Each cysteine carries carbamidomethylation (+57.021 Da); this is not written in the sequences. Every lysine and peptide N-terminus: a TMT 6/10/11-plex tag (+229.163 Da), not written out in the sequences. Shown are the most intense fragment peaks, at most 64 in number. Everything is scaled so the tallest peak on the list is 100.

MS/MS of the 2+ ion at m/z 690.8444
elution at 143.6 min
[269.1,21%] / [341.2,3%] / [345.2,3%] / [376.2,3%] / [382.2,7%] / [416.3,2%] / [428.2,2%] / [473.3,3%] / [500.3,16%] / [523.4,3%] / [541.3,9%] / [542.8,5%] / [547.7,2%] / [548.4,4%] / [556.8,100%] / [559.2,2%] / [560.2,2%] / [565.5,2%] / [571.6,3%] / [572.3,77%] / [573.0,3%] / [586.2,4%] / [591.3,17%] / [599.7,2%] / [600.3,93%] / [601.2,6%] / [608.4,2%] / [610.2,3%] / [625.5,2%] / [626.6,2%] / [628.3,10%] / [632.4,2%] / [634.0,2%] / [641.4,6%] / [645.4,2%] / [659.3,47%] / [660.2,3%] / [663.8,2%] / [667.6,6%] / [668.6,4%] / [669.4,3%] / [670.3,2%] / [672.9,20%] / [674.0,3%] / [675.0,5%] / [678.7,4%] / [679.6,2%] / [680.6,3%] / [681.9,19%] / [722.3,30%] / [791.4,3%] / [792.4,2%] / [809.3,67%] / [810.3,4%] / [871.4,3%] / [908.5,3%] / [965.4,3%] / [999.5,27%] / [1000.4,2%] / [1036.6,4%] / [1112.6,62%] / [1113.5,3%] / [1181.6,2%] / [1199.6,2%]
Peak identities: [(269.1, "y2+ +SY"), (382.2, "y3+ +I"), (722.3, "y6+ +PDQ"), (809.3, "y7+ +S"), (908.5, "y8+ +V"), (965.4, "y9+ +G"), (1036.6, "y10+ +A"), (345.2, "b1+ +D"), (416.3, "b2+ +A"), (473.3, "b3+ +G"), (572.3, "b4+ +V"), (659.3, "b5+ +S"), (871.4, "b7+ +PD"), (999.5, "b8+ +Q"), (1112.6, "b9+ +I"), (1199.6, "b10+ +S"), (791.4, "y7-H2O+"), (641.4, "b5-H2O+"), (1181.6, "b10-H2O+"), (681.9, "prec-H2O++"), (660.2, "b5+ 13C"), (810.3, "y7+ 13C"), (1000.4, "b8+ 13C"), (1113.5, "b9+ 13C")]
Best candidate: DAGVSPDQISY, confident
Elemental formula: C57[13C]4H94N13[15N]O22
Error: -2.1 ppm
Share of listed intensity explained: 53%
Bond coverage: 9 of 10
Observed mass: 1379.674 Da

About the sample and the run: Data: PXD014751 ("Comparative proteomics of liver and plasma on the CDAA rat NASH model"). Species of origin: Rattus norvegicus. Sample conditions: strain: Han Wistar (RjHan:WI); time: 12 weeks on diet; diet: CDAA and CSAA animals mixed in one TMT plex. Protein cleavage by trypsin. Instrument: Orbitrap Fusion Lumos; fragmentation: CID. Fragment m/z values are accurate only to about 0.5.